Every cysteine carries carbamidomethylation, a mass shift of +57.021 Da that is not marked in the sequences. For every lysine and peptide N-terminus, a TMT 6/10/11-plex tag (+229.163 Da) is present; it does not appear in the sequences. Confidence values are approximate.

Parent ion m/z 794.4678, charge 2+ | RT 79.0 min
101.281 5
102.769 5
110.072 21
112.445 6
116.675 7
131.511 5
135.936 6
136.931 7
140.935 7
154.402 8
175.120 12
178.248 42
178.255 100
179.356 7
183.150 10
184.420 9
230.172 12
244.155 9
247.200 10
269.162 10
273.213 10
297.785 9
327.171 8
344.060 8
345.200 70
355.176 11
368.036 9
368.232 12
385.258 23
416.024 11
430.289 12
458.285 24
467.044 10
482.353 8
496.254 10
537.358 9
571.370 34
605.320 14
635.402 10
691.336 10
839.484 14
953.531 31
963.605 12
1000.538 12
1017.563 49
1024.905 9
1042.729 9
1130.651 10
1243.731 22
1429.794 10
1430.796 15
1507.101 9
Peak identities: [(175.120, "y1 +R"), (385.258, "y3 +PI"), (635.402, "y5 +LH"), (1017.563, "y9"), (1130.651, "y10 +L"), (1243.731, "y11 +I"), (345.200, "b1 +D"), (458.285, "b2 +I"), (571.370, "b3 +L"), (839.484, "b6 +PNG"), (953.531, "b7 +N"), (368.232, "y3-NH3"), (1000.538, "y9-NH3"), (430.289, "a2"), (496.254, "int PNGNL"), (110.072, "imm. H"), (230.172, "tag ion")]
Leading candidate: DILPNGNLHPIR
Estimated probability: 99%
Mods: only the fixed ones
Molecular formula: C68[13C]4H119N20[15N]O19
Precursor mass error: +7.2 ppm
Explained intensity: 47%
Bonds covered: 7 of 11
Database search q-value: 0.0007
From protein: Ppx/GppA phosphatase (Dhaf_2105, B8FS03)
Protein positions: 42-53
Protein's organism: Desulfitobacterium hafniense
Precursor neutral mass: 1586.921 Da
Order not fixed by the main ion series: P4-G6, L8-H9, P10-I11

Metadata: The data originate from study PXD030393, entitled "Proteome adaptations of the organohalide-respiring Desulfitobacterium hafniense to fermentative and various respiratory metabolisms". Biological source: Desulfitobacterium hafniense DCB-2. Experimental condition: strain: DCB-2; material: cells; extract: OFF-Gel peptide fraction; fraction: 10. The digesting enzyme was trypsin. Acquisition: HCD on Orbitrap Fusion Lumos.